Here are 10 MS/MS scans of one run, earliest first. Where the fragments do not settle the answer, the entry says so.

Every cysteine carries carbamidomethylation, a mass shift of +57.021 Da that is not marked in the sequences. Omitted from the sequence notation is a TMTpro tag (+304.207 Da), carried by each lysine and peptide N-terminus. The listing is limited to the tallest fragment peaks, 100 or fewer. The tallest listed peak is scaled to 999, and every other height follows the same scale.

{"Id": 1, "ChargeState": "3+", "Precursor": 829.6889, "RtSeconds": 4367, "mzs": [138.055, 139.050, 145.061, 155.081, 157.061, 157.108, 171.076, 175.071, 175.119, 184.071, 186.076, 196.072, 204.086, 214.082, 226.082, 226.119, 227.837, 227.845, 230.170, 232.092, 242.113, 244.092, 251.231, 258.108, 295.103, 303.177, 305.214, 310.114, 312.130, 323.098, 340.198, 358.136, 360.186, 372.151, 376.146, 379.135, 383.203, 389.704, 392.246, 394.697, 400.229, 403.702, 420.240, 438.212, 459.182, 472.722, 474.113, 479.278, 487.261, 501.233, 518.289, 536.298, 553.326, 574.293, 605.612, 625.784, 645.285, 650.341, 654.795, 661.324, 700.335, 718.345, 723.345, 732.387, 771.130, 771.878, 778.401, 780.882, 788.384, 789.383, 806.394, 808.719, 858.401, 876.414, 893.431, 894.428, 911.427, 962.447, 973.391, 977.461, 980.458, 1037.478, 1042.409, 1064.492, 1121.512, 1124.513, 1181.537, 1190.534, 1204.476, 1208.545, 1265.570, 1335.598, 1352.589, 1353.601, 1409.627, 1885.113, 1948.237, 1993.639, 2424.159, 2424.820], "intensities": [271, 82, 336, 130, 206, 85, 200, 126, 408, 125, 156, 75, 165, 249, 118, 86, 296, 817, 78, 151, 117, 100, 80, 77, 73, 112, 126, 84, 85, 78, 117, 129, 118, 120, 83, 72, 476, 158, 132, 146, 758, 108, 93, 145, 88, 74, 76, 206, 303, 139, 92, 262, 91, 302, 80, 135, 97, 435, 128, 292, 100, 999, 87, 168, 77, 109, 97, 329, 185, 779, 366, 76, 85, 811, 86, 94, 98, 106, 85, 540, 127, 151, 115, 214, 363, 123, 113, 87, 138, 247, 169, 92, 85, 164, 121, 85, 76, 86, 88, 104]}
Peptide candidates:
  SSGNS(ph)SSSGSGSGSTSAGSSSPGAR 0.95
Formula: C84[13C]7H153N30[15N]2O47P | Mass error: -1.2 ppm | Share of listed intensity explained: 61% | Bonds covered: 20 of 24 | Source protein: Aspartyl/asparaginyl beta-hydroxylase (ASPH, Q12797) | Order not fixed by the main ion series: S5-S8, G23-A24
Explained peaks:
internal SG: 145.06
internal PG: 155.08
internal SS-H2O: 157.06
y1-H2O+: 157.11
internal SS: 175.07
y1+: 175.12
internal SSG-H2O: 214.08
internal PGA: 226.12
internal SSG: 232.09
internal SPG: 242.11
y3+: 303.18
cleaved tag: 305.21
y4-NH3+: 383.20
b1+: 392.25
y4+: 400.23
b2+: 479.28
y5+: 487.26
b3-H2O+: 518.29
b3+: 536.30
y6+: 574.29
b4+: 650.34
y7+: 661.32
y8-H2O+: 700.34
y8+: 718.35
y9+: 789.38
b6-H3PO4+: 806.39
y10-H2O+: 858.40
y10+: 876.41
b7-H3PO4+: 893.43
b7-H3PO4+ isotope: 894.43
b7-H2O+: 973.39
y11+: 977.46
b8-H3PO4+: 980.46
b9-H3PO4+: 1037.48
y12+: 1064.49
y13+: 1121.51
b10-H3PO4+: 1124.51
b11-H3PO4+: 1181.54
y14-H2O+: 1190.53
b10-H2O+: 1204.48
y14+: 1208.55
y15+: 1265.57
y16+: 1352.59
y17+: 1409.63

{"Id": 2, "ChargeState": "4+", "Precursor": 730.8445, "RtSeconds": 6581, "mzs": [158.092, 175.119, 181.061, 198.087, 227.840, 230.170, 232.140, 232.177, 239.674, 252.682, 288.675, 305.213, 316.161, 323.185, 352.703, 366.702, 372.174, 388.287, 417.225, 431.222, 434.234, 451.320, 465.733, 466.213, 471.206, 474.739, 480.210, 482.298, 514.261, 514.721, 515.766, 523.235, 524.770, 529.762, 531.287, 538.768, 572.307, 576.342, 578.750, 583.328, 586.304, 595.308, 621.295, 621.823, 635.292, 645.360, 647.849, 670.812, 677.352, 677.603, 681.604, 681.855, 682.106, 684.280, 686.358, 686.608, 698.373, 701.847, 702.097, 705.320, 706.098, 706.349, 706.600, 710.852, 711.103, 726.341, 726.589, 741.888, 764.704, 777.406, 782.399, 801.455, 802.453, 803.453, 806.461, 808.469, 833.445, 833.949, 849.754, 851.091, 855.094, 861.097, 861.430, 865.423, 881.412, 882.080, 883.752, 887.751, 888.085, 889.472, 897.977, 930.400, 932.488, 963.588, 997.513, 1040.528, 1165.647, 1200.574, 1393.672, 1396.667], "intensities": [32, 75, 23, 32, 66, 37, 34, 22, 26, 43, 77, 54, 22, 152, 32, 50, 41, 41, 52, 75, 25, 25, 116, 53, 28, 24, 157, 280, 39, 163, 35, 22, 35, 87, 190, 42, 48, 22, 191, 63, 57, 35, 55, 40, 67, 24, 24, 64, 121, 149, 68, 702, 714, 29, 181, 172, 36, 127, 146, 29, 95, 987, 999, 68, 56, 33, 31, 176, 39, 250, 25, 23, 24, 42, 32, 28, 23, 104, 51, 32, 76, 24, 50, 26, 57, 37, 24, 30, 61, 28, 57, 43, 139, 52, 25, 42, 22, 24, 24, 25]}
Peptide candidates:
  RDS(ph)SES(ph)QLASTESDKPTTGR 0.98
Formula: C100[13C]14H194N30[15N]4O50P2 | Mass error: -0.7 ppm | Share of listed intensity explained: 53% | Bonds covered: 15 of 19 | Source protein: Protein ARK2N (ARK2N, Q96B23) | Order not fixed by the main ion series: R1-D2, S4-E5, S13-D14
Explained peaks:
y1-NH3+: 158.09
y1+: 175.12
y2+: 232.14
b2++: 288.68
cleaved tag: 305.21
y3-NH3+: 316.16
b3-H3PO4++: 323.19
b4-H3PO4++: 366.70
b3++: 372.17
b5-H3PO4++: 431.22
y4+: 434.23
b5-H2O++: 471.21
b5++: 480.21
y6++: 482.30
y5-NH3+: 514.26
b6-H3PO4++: 514.72
y5+: 531.29
b2+: 576.34
b7-H3PO4++: 578.75
y8++: 583.33
b8-H3PO4++: 635.29
b3-H3PO4+: 645.36
y9++: 647.85
b9-H3PO4++: 670.81
b8++: 684.28
y10++: 698.37
precursor-H3PO4++++: 706.35
precursor-H3PO4++++ isotope: 706.60
precursor-H2O++++: 726.34
precursor-NH3++++: 726.59
y11++: 741.89
y12++: 777.41
y13++: 833.95
b5-H3PO4+: 861.43
y14-NH3++: 889.47
y14++: 897.98
b14-H3PO4++: 930.40
y15-H3PO4++: 932.49
y6+: 963.59
y17-H3PO4++: 1040.53
y8+: 1165.65

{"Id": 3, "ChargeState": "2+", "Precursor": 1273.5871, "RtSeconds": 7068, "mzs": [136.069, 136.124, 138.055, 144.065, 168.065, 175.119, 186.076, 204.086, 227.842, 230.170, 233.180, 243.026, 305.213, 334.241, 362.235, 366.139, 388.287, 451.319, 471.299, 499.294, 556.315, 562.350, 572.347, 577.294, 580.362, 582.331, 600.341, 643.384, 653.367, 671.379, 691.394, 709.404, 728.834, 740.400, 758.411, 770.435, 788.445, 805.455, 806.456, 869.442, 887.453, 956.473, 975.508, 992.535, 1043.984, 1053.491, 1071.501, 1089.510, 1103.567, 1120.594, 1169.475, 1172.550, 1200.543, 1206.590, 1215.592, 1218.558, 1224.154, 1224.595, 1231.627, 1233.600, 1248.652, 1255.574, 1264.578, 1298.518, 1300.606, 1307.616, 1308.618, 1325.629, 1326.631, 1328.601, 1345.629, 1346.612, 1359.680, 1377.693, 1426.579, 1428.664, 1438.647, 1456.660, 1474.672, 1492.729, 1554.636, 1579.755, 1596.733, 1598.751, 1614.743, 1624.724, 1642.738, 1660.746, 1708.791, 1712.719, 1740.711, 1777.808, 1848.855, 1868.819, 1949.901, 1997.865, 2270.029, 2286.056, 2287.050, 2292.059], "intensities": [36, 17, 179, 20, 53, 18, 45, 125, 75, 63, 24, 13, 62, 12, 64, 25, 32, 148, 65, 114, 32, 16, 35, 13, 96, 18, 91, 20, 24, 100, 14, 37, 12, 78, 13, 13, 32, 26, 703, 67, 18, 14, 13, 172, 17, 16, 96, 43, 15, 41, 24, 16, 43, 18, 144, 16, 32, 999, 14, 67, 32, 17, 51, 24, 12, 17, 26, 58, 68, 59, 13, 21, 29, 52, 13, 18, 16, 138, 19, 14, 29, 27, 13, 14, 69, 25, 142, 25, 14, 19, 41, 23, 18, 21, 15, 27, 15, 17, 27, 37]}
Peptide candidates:
  GHTAS(ph)ESDEQQWPEEK 0.55
  GHTASES(ph)DEQQWPEEK 0.40
These differ only in where the modification sits.
Source protein: Sister chromatid cohesion protein PDS5 homolog B (PDS5B, Q9NTI5)
Explained peaks, taking the likeliest candidate:
cleaved tag: 305.21
a1+: 334.24
b1+: 362.24
y1+: 451.32
a2+: 471.30
b2+: 499.29
y2-H2O+: 562.35
a3+: 572.35
y2+: 580.36
b3-H2O+: 582.33
b3+: 600.34
a4+: 643.38
b4-H2O+: 653.37
b4+: 671.38
y3-H2O+: 691.39
y3+: 709.40
b11-H3PO4++: 728.83
b5-H3PO4+: 740.40
y4-H2O+: 788.45
y4+: 806.46
b6-H3PO4+: 869.44
b7-H3PO4+: 956.47
y5-NH3+: 975.51
y5+: 992.54
y15-H3PO4++: 1043.98
b8-H3PO4+: 1071.50
y6-NH3+: 1103.57
y6+: 1120.59
b8+: 1169.48
b9-H3PO4+: 1200.54
precursor-H3PO4++: 1224.60
y7-NH3+: 1231.63
y7+: 1248.65
precursor-H2O++: 1264.58
b9+: 1298.52
b10-H3PO4+: 1328.60
y8-H2O+: 1359.68
y8+: 1377.69
b10+: 1426.58
b11-H3PO4+: 1456.66
y9+: 1492.73
b11+: 1554.64
y10+: 1579.76
b12-H3PO4+: 1642.74
y11+: 1708.79
a12+: 1712.72
b12+: 1740.71
y12-H3PO4+: 1777.81
y13-H3PO4+: 1848.86
b14-H3PO4+: 1868.82
y14-H3PO4+: 1949.90
b15-H3PO4+: 1997.87

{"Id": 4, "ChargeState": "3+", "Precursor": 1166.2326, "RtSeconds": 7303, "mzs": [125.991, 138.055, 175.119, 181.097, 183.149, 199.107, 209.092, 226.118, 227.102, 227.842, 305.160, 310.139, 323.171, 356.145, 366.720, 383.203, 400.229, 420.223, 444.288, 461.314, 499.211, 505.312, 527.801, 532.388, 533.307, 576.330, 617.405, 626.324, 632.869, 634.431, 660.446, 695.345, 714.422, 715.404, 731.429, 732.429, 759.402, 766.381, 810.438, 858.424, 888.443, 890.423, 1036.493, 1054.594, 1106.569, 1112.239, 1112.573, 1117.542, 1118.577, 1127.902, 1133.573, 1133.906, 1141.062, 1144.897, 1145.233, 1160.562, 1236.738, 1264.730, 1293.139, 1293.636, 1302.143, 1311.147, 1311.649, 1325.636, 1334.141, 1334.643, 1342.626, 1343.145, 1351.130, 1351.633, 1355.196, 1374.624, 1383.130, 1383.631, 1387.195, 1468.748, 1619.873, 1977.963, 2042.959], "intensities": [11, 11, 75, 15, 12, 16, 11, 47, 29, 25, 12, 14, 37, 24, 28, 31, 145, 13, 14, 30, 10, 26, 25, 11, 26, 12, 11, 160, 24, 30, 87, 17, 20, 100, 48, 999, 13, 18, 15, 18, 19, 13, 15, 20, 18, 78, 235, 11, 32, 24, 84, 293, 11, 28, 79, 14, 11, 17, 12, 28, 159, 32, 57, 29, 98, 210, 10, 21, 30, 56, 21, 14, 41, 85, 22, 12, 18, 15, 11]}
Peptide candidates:
  RVGDPPQPLPEEPM(ox)EVQGAERAS(ph)PEPQR 0.90
Formula: C139[13C]7H236N41[15N]2O52PS | Mass error: -0.5 ppm | Share of listed intensity explained: 72% | Bonds covered: 10 of 27 | Source protein: Large proline-rich protein BAG6 (BAG6, P46379) | Order not fixed by the main ion series: V2-G3, P5-Q7, P10-E12, P13-S23, P24-E25, P26-Q27
Explained peaks:
y1+: 175.12
internal PE-CO: 199.11
internal PE-H2O: 209.09
internal PQ: 226.12
internal PE: 227.10
internal DPP: 310.14
internal PPQ: 323.17
internal PEE: 356.15
b4++: 366.72
y3-NH3+: 383.20
y3+: 400.23
internal PPQP: 420.22
b1+: 461.31
b7++: 527.80
a2+: 532.39
internal PPQPL: 533.31
b8++: 576.33
b3+: 617.41
y5+: 626.32
b9++: 632.87
y6-H3PO4+: 695.35
b4-H2O+: 714.42
b4-NH3+: 715.40
b4+: 732.43
y7-H3PO4+: 766.38
b12++: 810.44
y16-H3PO4++: 890.42
b7+: 1054.59
precursor-H3PO4+++: 1133.57
precursor-H3PO4+++ isotope: 1133.91
precursor-CH4SO+++: 1144.90
precursor-CH4SO+++ isotope: 1145.23
precursor-NH3+++: 1160.56
a9+: 1236.74
b9+: 1264.73
y24-H3PO4++: 1334.14
y24-H3PO4++ isotope: 1334.64
y24-CH4SO++: 1351.13
y24-CH4SO++ isotope: 1351.63
y24-NH3++: 1374.62
y24++: 1383.13
y24++ isotope: 1383.63
b23-H3PO4++: 1387.20
b12+: 1619.87

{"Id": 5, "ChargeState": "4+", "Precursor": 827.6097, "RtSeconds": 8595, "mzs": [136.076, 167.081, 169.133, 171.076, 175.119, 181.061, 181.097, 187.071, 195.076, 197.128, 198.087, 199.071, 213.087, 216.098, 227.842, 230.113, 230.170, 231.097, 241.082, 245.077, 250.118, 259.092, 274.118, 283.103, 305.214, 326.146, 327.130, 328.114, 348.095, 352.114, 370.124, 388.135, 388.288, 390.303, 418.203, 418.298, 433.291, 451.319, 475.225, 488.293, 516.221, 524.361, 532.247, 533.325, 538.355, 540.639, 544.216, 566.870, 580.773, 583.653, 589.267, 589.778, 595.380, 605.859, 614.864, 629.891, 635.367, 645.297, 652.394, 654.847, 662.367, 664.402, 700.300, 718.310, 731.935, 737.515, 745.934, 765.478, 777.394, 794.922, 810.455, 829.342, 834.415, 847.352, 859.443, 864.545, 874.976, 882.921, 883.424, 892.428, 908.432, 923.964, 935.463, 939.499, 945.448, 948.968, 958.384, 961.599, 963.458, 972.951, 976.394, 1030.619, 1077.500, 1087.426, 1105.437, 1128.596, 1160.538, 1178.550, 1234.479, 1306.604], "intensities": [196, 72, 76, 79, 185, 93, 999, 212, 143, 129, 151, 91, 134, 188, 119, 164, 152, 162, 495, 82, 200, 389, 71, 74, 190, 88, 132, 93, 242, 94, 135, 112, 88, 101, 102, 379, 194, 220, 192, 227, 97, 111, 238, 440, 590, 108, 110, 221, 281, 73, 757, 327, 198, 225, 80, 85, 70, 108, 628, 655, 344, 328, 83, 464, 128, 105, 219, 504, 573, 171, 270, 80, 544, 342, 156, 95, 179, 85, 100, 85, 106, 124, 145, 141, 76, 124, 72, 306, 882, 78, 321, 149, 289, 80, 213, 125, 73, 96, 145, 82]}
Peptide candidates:
  KAGPLGGS(ph)S(ph)YEEEEEEEEGGGGGER 0.85
  KAGPLGGS(ph)SY(ph)EEEEEEEEGGGGGER 0.10
These differ only in where the modification sits.
Formula: C118[13C]14H207N31[15N]4O59P2 | Mass error: -0.1 ppm | Share of listed intensity explained: 33% | Bonds covered: 18 of 24 | Source protein: Nectin-1 (NECTIN1, Q15223) | Order not fixed by the main ion series: A2-G3, P4-L5, S8-E11, G23-E24
Explained peaks, taking the likeliest candidate:
Imm-Y: 136.08
y1+: 175.12
y3++: 181.10
cleaved tag: 305.21
internal EEE-H2O: 370.12
internal EEE: 388.14
y4+: 418.20
b3++: 433.29
y5+: 475.23
y6+: 532.25
b5++: 538.36
y11-H2O++: 544.22
b6++: 566.87
y7+: 589.27
b7++: 595.38
b8-H3PO4++: 629.89
y8-H2O+: 700.30
y8+: 718.31
b1+: 737.52
b10-H3PO4++: 794.92
y9-H2O+: 829.34
y9+: 847.35
b11-H3PO4++: 859.44
b11++: 908.43
b12-H3PO4++: 923.96
y10-H2O+: 958.38
b12++: 972.95
y10+: 976.39
y11-H2O+: 1087.43
y11+: 1105.44
y12+: 1234.48

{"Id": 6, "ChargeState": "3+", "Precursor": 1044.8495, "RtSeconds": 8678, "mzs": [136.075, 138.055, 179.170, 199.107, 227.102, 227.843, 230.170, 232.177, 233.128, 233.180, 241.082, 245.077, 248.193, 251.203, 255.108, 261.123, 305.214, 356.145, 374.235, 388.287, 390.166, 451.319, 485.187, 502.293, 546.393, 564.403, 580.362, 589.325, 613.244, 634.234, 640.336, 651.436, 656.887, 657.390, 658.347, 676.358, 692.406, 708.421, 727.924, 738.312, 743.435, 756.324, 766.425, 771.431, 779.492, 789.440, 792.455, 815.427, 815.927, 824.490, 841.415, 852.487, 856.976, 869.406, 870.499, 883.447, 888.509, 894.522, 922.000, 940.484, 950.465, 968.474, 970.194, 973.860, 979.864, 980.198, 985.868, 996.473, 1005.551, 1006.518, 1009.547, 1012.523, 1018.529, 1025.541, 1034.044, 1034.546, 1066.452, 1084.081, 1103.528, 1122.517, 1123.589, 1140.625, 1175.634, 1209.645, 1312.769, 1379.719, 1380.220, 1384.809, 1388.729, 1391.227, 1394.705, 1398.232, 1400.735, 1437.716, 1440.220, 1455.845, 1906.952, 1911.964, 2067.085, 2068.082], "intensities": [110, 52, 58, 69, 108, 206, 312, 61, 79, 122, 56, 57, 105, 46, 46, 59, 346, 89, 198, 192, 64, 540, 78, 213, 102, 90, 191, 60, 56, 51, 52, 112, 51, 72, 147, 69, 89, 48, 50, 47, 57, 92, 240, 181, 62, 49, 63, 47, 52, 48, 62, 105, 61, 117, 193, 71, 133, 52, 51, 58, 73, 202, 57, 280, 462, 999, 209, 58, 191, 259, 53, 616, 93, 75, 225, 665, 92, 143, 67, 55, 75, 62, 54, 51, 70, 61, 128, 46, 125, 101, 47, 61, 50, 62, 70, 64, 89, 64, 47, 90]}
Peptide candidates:
  S(ph)QSS(ph)IVPEEEQAANKGEEK 0.75
  SQS(ph)S(ph)IVPEEEQAANKGEEK 0.20
These differ only in where the modification sits.
Source protein: SWI/SNF-related matrix-associated actin-dependent regulator of chromatin subfamily E member 1 (SMARCE1, Q969G3)
Explained peaks, taking the likeliest candidate:
cleaved tag: 305.21
y1+: 451.32
b2-H3PO4+: 502.29
y2+: 580.36
b3-H3PO4+: 589.33
y6++: 656.89
y6++ isotope: 657.39
y7++: 692.41
y8++: 727.92
b4-H3PO4+: 756.32
y4+: 766.43
b5-H3PO4+: 869.41
b6-H3PO4+: 968.47
y13-NH3++: 1025.54
y13++: 1034.04
b6+: 1066.45
y6+: 1312.77
y13+: 2067.09
y13+ isotope: 2068.08

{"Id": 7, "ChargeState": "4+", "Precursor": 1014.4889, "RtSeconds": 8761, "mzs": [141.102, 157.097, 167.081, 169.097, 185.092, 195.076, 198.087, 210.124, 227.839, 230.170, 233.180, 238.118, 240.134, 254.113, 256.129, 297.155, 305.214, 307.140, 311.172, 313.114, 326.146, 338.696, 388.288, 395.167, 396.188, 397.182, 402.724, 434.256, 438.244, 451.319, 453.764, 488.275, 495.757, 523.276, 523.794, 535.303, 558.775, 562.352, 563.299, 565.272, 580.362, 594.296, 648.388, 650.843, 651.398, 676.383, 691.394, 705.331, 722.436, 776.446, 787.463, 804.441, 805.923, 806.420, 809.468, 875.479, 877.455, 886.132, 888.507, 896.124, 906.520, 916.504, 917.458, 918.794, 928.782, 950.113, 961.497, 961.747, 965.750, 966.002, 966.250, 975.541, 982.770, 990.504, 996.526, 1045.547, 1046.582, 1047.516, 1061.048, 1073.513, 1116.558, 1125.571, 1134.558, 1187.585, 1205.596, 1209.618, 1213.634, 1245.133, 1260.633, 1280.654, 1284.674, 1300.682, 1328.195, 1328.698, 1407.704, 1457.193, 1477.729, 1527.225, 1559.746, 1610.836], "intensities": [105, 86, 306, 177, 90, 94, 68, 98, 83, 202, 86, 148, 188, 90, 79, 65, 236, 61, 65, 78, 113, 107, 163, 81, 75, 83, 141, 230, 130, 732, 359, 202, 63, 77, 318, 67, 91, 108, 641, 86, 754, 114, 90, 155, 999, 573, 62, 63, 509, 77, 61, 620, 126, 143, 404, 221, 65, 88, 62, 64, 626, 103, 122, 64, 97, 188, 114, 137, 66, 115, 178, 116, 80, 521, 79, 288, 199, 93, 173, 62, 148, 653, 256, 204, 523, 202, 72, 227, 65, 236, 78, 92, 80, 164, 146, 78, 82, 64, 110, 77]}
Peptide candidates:
  EELQANGSAPAADKEEPAAAGS(ph)GAAS(ph)PSAAEK 0.55
  EELQANGS(ph)APAADKEEPAAAGSGAAS(ph)PSAAEK 0.35
These differ only in where the modification sits.
Source protein: Myristoylated alanine-rich C-kinase substrate (MARCKS, P29966)
Explained peaks, taking the likeliest candidate:
internal AP-CO: 141.10
internal PS-CO: 157.10
internal PS-H2O: 167.08
internal AP: 169.10
internal PS: 185.09
internal SAP-H2O: 238.12
internal APA: 240.13
internal SAP: 256.13
cleaved tag: 305.21
internal APAA: 311.17
b1+: 434.26
y1+: 451.32
y6++: 453.76
y7-H3PO4++: 488.28
y8-H3PO4++: 523.79
a2+: 535.30
y2-H2O+: 562.35
b2+: 563.30
y2+: 580.36
a3+: 648.39
y3+: 651.40
b3+: 676.38
internal KEE: 691.39
y4+: 722.44
a4+: 776.45
internal PAADK: 787.46
b4+: 804.44
internal DKEE: 806.42
y5+: 809.47
b5+: 875.48
y6-H2O+: 888.51
y6+: 906.52
internal PAADKE: 916.50
y7-H3PO4+: 975.54
y8-H3PO4+: 1046.58
y7+: 1073.51
b9-NH3+: 1187.59

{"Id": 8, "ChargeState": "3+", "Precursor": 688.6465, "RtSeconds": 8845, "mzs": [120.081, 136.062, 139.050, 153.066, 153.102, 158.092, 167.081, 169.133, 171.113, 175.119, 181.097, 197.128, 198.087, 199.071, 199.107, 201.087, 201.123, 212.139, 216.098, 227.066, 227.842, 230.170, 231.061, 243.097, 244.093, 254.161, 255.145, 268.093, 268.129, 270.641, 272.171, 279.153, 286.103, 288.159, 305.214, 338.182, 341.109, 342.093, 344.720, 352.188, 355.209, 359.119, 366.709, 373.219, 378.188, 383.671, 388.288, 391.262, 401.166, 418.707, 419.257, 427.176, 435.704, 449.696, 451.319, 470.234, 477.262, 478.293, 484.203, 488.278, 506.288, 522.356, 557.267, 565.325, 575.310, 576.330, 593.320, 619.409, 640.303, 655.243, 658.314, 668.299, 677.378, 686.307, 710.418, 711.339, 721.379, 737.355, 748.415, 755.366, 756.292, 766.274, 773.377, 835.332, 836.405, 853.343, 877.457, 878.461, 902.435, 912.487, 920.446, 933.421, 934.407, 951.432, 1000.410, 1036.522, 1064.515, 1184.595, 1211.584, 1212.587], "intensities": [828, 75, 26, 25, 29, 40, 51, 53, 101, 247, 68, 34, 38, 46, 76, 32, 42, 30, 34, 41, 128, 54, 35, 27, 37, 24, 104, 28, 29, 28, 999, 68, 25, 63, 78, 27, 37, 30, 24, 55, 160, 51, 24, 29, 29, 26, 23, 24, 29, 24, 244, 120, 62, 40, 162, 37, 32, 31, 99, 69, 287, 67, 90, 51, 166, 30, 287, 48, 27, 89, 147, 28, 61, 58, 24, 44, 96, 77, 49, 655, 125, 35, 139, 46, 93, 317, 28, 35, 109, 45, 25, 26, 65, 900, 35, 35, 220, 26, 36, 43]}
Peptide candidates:
  NSSQDDLFPTSDT(ph)PR 0.98
Formula: C77[13C]7H132N21[15N]2O35P | Mass error: +0.4 ppm | Share of listed intensity explained: 75% | Bonds covered: 12 of 14 | Source protein: RNA polymerase II-associated protein 3 (RPAP3, Q9H6T3) | Order not fixed by the main ion series: S11-T13
Explained peaks:
Imm-F: 120.08
y1-NH3+: 158.09
internal PT-CO: 171.11
y1+: 175.12
internal PT-H2O: 181.10
internal SQ-H2O: 198.09
internal PT: 199.11
internal SQ: 216.10
internal DD: 231.06
internal QD: 244.09
y2-H2O+: 254.16
y2-NH3+: 255.15
y2+: 272.17
cleaved tag: 305.21
y3-H3PO4+: 355.21
internal QDD: 359.12
y7-H3PO4++: 378.19
a1+: 391.26
internal PTSD: 401.17
b1+: 419.26
y7++: 427.18
y4-H3PO4+: 470.23
a2+: 478.29
b2-H2O+: 488.28
b2+: 506.29
y5-H3PO4+: 557.27
a3+: 565.33
b3-H2O+: 575.31
b3+: 593.32
y5+: 655.24
y6-H3PO4+: 658.31
b4+: 721.38
y7-H3PO4+: 755.37
y6+: 756.29
y7-H2O+: 835.33
b5+: 836.41
y7+: 853.34
y8-H3PO4+: 902.44
b6-H2O+: 933.42
b6-NH3+: 934.41
b6+: 951.43
y8+: 1000.41
a7+: 1036.52
b7+: 1064.52
b8+: 1211.58
b8+ isotope: 1212.59

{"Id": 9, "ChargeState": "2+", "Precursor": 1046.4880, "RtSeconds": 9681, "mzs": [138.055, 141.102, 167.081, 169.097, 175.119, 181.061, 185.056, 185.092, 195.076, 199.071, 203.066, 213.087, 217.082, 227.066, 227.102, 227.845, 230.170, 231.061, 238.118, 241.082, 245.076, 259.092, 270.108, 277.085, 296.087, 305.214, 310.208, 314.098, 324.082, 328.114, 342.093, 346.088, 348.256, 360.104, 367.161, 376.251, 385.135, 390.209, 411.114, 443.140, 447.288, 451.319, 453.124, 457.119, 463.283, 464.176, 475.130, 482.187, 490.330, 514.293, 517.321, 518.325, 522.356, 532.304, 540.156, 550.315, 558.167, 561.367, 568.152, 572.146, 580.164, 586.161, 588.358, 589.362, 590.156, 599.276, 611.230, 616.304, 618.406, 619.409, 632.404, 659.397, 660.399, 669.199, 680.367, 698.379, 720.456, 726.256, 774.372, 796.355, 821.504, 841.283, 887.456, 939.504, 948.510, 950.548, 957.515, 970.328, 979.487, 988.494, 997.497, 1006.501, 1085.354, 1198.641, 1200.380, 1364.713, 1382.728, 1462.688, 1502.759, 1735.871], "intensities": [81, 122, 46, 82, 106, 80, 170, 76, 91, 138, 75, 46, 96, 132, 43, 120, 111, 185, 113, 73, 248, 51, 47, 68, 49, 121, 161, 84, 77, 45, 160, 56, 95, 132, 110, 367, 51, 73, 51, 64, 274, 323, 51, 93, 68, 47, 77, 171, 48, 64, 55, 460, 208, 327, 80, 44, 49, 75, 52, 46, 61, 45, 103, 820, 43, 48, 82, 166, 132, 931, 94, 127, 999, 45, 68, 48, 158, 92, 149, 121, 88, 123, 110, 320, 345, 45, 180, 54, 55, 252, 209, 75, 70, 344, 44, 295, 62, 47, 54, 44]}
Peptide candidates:
  ASS(ph)PS(ph)PLTIGTPESQR 0.99
Formula: C76[13C]7H141N21[15N]2O35P2 | Mass error: +0.2 ppm | Share of listed intensity explained: 21% | Bonds covered: 10 of 15 | Source protein: mRNA-decapping enzyme 1A (DCP1A, Q9NPI6) | Order not fixed by the main ion series: P4-S5, P6-L7, G10-T11, P12-E13, S14-Q15
Explained peaks:
y1+: 175.12
cleaved tag: 305.21
a1+: 348.26
b1+: 376.25
y3+: 390.21
b2+: 463.28
b3-H3PO4+: 532.30
y5-NH3+: 599.28
y5+: 616.30
y7+: 774.37
b5-H3PO4+: 796.36
y8+: 887.46
y9+: 988.49
precursor-H3PO4++: 997.50
y11+: 1198.64
y13-H3PO4+: 1364.71
y13+: 1462.69

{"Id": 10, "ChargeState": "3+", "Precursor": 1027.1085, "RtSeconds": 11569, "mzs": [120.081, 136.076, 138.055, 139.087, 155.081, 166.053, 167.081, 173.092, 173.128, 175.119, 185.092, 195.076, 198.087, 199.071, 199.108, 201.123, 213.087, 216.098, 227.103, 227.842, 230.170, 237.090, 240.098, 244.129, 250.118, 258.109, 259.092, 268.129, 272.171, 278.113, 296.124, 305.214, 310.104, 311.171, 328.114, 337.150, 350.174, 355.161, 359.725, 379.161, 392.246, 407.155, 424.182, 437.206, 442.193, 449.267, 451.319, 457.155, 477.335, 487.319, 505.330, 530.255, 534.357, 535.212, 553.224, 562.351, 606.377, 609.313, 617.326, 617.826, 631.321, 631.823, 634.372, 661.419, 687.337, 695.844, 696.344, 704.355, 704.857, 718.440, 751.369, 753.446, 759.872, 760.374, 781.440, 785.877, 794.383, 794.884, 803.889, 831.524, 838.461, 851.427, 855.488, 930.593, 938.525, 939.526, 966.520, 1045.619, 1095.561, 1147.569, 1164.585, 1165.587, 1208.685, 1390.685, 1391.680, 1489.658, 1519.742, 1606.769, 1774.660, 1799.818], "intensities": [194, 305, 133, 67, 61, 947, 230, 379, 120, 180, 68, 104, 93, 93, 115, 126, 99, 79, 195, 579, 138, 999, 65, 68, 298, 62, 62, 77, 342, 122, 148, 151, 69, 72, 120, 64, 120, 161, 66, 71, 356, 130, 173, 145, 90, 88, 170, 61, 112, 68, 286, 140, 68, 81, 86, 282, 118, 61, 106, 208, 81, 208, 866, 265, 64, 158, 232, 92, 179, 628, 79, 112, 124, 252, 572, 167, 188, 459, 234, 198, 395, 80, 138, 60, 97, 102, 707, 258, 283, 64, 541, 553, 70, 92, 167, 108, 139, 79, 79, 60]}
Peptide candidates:
  GSLVGLVDYPDDEEEDEEEESS(ph)PR 0.45
  GSLVGLVDYPDDEEEDEEEES(ph)SPR 0.45
These differ only in where the modification sits.
Source protein: Serine/threonine-protein phosphatase 4 regulatory subunit 3B (PPP4R3B, Q5MIZ7)
Explained peaks, taking the likeliest candidate:
Imm-Y: 136.08
y1+: 175.12
y2+: 272.17
cleaved tag: 305.21
b2+: 449.27
a3+: 534.36
b3+: 562.35
b4+: 661.42
b5+: 718.44
b6+: 831.52
b7+: 930.59
b8+: 1045.62
b9+: 1208.69

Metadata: Organism: Homo sapiens. Conditions of this sample: method: TMTpro 18-plex, Orbitrap HCD MS2. The protein sample was treated with trypsin for digestion. Note that fragmentation was by HCD.